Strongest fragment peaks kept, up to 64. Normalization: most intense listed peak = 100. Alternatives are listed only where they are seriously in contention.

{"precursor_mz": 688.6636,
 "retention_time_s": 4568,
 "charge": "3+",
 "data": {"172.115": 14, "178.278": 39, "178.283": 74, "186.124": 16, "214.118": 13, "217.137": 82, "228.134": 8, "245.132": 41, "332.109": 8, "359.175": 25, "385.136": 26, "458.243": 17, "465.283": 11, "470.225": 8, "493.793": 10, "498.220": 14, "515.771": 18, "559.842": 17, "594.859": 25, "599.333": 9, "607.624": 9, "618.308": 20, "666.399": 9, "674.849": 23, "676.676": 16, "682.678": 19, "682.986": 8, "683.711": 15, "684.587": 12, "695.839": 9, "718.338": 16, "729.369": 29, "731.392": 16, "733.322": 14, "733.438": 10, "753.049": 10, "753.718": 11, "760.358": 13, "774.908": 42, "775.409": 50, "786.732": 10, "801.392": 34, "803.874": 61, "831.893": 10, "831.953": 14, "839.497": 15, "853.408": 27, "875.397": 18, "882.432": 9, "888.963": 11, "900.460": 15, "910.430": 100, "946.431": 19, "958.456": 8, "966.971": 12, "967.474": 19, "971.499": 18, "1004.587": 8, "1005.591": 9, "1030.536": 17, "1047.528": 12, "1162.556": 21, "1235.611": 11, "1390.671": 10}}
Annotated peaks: 910.430 -> y16++; 217.137 -> a2; 803.874 -> y14++; 245.132 -> b2; 801.392 -> y7; 853.408 -> y15++; 359.175 -> b3; 1162.556 -> y10; 967.474 -> y17++ iso1; 458.243 -> b4; 900.460 -> y8; 760.358 -> y13++; 966.971 -> y17++; 1047.528 -> y9; 1390.671 -> y12; 599.333 -> y5; 695.839 -> y12++; 332.109 -> int SED; 682.986 -> p-NH3+++; 958.456 -> y17-NH3++
ID: MLNVSEDIDFVSDHMLAK
ID confidence: 99%
Monoisotopic mass: 2062.9704 Da
Precursor mass error: -0.7 ppm
Matched intensity: 40%
Bonds covered: 11 of 17
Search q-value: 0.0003
Protein: Polyketide biosynthesis cytochrome P450 PksS (pksS, O31785)
Neutral mass: 2062.969 Da

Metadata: Origin (species): Bacillus subtilis subsp. subtilis str. 168. Cells crosslinked in suspension with DSSO, lysed; soluble proteome fractionated by protein SEC into pools; tryptic digestion; crosslinked peptides enriched by SCX and separated by peptide SEC; Orbitrap Fusion Lumos or Q Exactive HF LC-MS/MS. Experimental condition: strain: 168; material: cells, soluble proteome; treatment: in-cell crosslinking with DSSO; extract: crosslinked peptides enriched by cation exchange and size exclusion chromatography. Enzyme used for proteolysis: trypsin. For these measurements the instrument was Orbitrap Fusion Lumos.